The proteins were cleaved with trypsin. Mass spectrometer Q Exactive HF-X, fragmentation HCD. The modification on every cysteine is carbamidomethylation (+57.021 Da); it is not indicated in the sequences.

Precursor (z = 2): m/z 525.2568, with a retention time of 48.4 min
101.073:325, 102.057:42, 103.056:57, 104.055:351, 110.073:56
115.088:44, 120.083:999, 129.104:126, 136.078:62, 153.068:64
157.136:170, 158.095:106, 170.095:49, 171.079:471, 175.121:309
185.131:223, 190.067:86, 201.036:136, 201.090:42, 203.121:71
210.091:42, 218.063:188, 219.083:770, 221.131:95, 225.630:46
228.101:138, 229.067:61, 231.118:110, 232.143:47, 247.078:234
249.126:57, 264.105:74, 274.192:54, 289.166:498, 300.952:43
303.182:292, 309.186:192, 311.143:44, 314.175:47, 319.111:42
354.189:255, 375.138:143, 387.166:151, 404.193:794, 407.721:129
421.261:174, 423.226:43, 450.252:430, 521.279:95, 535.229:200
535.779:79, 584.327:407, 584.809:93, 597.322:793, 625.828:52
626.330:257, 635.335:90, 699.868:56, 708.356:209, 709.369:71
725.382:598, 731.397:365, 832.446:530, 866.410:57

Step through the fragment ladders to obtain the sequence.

The precursor ion at m/z 525.2568 carries charge 2+, so its neutral mass is 1048.499 Da.

y series from the C-terminal end, starting value H2O + H+ (19.018):
y1 175.121: +156.103 = R
y2 274.192: +99.071 = V
y3 421.261: +147.069 = F
y4 584.327: +163.066 = Y
y5 731.397: +147.070 = F
y6 832.446: +101.049 = T
Last y -> MH+ (whole peptide): 217.06 = a gap that fits C(+57.02) + G (order open)

b ladder, read from the N-terminal end, beginning with a proton (1.007):
b2 218.063: +217.056 = a gap that fits C(+57.02) + G (order open)
b3 319.111: +101.048 = T

The steps fix <217.056>TFYFVR, where a mass stands for residues that they leave open.

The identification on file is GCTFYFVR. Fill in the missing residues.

Gap 217.056 -> GC(+57.02) (217.052)
The peptide's calculated mass is 1048.480 Da.

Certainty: secure, 99%
Peak identities: {"y1": 175.121, "y2": 274.192, "y3": 421.261, "y4": 584.327, "y5": 731.397, "y6": 832.446, "b2": 218.063, "b3": 319.111, "y1-NH3": 158.095, "y6-H2O++": 407.721, "a2": 190.067, "F immonium": 120.083, "Y immonium": 136.078}